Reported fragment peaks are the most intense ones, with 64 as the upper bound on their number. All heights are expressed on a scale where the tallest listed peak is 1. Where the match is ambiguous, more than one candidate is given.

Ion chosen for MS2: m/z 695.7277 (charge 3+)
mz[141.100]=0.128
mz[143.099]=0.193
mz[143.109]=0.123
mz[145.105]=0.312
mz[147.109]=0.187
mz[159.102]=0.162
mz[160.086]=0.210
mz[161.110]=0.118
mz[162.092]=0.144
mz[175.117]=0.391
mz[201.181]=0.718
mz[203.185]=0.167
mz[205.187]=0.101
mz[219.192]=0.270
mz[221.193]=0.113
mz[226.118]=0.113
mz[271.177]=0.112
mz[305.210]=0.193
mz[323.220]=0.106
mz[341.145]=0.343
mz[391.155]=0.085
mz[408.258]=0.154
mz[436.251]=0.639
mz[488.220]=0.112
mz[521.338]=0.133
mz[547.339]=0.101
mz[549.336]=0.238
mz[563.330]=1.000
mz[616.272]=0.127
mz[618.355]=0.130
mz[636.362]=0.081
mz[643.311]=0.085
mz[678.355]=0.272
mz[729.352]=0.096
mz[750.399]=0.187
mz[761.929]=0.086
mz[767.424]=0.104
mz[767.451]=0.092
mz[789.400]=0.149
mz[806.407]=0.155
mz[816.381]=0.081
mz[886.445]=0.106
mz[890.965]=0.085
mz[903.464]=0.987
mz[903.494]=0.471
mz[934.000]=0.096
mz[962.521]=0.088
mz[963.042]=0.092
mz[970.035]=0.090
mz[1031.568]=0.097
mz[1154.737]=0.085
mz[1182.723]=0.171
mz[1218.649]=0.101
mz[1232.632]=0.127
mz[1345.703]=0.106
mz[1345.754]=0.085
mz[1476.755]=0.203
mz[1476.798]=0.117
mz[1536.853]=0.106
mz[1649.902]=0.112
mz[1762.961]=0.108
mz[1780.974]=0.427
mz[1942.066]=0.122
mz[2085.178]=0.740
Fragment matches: y1 +R = 175.117; y4 +FQI = 563.330; y5 +D = 678.355; y6 +Q = 806.407; y7 +P = 903.464; y10 +SNK(itraq8) = 1536.853; y11 +L = 1649.902; b1 +(itraq8)-M = 436.251; b2 +L = 549.336; b3 +S = 636.362; b4 +N = 750.399; b5 +K(itraq8) = 1182.723; b8²⁺ +PQD = 761.929; y2-NH3 = 271.177; y6-NH3 = 789.400; y7-NH3 = 886.445; b3-H2O = 618.355; b10-NH3 = 1780.974; b10-NH3²⁺ = 890.965; a1 = 408.258; a2 = 521.338; int PQ = 226.118; int PQD = 341.145; int PQDFQ = 616.272; int PQDFQI = 729.352; tag ion = 305.210
Call: (itraq8)-MLSNK(itraq8)PQDFQIR
Confidence: firm
Close rivals: nothing close
Mods: an iTRAQ 8-plex tag on the N-terminus and an iTRAQ 8-plex tag on K5
Molecular formula: C78[13C]14H153N25[15N]2O25S
Calculated monoisotopic mass: 2084.1662 Da
Precursor error: -2.4 ppm
Matched intensity: 51%
Bond coverage: 9 of 11
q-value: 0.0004
Protein's organism: Mus musculus

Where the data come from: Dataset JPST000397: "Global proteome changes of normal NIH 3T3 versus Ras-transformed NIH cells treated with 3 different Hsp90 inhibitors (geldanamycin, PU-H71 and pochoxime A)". Sample origin: Mus musculus. Sample conditions: material: cultured fibroblast cells; time: 24 h treatment; medium: DMEM with 10% fetal bovine serum; mixed in run: normal NIH-3T3 and Ras-transformed NIH-3T3 cells treated with vehicle (DMSO), geldanamycin, PU-H71 or pochoxime A. The proteins had been digested by trypsin. Source instrument: TripleTOF 5600.